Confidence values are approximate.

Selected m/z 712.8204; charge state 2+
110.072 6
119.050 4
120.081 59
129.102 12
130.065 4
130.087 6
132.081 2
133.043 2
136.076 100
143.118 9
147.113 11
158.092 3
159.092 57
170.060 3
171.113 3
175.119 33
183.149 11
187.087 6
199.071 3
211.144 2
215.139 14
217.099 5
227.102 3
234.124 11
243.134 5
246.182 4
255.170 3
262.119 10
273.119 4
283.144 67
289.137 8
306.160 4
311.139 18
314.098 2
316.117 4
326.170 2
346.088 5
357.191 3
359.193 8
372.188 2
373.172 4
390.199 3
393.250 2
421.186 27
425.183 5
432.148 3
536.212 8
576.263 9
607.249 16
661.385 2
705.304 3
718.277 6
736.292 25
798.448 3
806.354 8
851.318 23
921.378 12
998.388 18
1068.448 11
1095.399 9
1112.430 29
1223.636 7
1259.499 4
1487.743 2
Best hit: GLWFDTEGEQDK
Probability correct: 0.99
Modifications: none
Formula: C63H89N15O23
Precursor mass error: +0.5 ppm
Explained intensity: 28%
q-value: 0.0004
Source protein: U5 small nuclear ribonucleoprotein 200 kDa helicase (LOC118278145, A0A9R0E0K4)
Species: Spodoptera frugiperda
Measured neutral mass: 1423.626 Da
Fragment ions:
immonium F: 120.081
immonium W: 159.092
y1-H2O: 129.102
y8: 921.378
y1: 147.113
y9: 1068.448
y5: 576.263
a2: 143.118
y7: 806.354
y1-NH3: 130.087
internal-EGE: 316.117
y3-NH3: 373.172
b3: 357.191
b2: 171.113
y6: 705.304
y3: 390.199
y3-H2O: 372.188

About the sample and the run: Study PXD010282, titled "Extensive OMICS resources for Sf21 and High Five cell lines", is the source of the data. The study covers Spodoptera frugiperda and Trichoplusia ni. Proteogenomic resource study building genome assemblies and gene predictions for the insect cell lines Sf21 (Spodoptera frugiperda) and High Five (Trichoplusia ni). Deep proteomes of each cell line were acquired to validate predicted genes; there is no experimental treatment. Conditions of this sample: strain: Sf21; material: cells; extract: tryptic peptides, high pH reversed-phase prefractionated; method: MaxQuant Andromeda peak list, HCD FTMS. The proteins had been digested by trypsin. Peaks come from MaxQuant's processed lists, in which most multiply charged fragments are given as 1+.